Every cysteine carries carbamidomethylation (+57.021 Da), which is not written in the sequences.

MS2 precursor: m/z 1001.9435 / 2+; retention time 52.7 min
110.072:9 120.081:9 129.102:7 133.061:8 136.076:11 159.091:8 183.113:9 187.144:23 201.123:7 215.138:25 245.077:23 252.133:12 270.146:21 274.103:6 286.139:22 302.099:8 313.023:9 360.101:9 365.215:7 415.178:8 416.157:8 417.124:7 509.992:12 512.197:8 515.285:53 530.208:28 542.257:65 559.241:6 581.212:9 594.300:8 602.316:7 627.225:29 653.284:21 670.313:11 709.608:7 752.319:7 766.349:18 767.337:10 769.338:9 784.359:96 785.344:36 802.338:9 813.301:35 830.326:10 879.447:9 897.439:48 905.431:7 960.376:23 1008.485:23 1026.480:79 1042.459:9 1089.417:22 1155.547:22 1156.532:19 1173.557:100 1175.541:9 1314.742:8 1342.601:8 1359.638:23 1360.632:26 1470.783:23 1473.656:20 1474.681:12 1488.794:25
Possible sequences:
- LGDEDNWFEINQHTGDL | 99%
Theoretical neutral mass: 2001.8704 Da
Precursor mass error: +1.0 ppm
Intensity explained: 70%
Bonds covered: 10 of 16
Source protein: Desmocollin-1 (DSC1, Q08554)
Species: Homo sapiens
Residues the ladder does not order: L1-D3, H13-L17
Fragment matches: 110.07 is imm H | 120.08 is imm F | 159.09 is imm W | 245.08 is int DE | 274.10 is int TGD | 286.14 is b3 | 302.10 is int GDE | 360.10 is int DED | 415.18 is b4 | 416.16 is int DNW | 417.12 is int GDED | 512.20 is b5-H2O | 530.21 is b5 | 542.26 is y5 | 627.23 is b6-NH3 | 653.28 is y6-NH3 | 670.31 is y6 | 766.35 is y7-H2O | 767.34 is y7-NH3 | 784.36 is y7 | 802.34 is a7 | 813.30 is b7-NH3 | 830.33 is b7 | 879.45 is y8-H2O | 897.44 is y8 | 960.38 is b8-NH3 | 1008.49 is y9-H2O | 1026.48 is y9 | 1089.42 is b9-NH3 | 1155.55 is y10-H2O | 1156.53 is y10-NH3 | 1173.56 is y10 | 1342.60 is y11-NH3 | 1359.64 is y11 | 1360.63 is y11 M+1 | 1473.66 is y12

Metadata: Origin (species): Homo sapiens. Which fragmentation method? HCD.